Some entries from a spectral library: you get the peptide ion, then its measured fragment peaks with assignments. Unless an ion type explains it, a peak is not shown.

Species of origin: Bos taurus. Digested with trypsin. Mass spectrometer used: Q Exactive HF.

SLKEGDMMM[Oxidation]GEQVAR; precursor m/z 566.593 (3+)
173.128;0.40 "a2"
175.119;0.29 "y1"
201.124;0.16 "b2"
246.156;0.18 "y2"
258.146;0.09 "b5²⁺"
345.225;0.15 "y3"
456.259;0.07 "y4-NH3"
473.281;0.35 "y4"
584.310;0.05 "y5-H2O"
602.326;0.11 "y5"
630.308;0.17 "b6"
659.348;1.00 "y6"
742.386;0.27 "y7-CH4SO"
761.348;0.26 "b7"
806.383;0.33 "y7"
892.383;0.17 "b8"
ID confidence: 99%

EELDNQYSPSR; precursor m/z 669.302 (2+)
175.118;0.33 "y1"
231.096;0.31 "a2"
241.081;0.25 "b2-H2O"
259.092;0.41 "b2"
359.202;0.89 "y3"
446.234;1.00 "y4"
469.195;0.19 "b4-H2O"
609.297;0.89 "y5"
851.392;0.65 "y7"
966.432;0.59 "y8"
1079.504;0.34 "y9"
ID confidence: 99%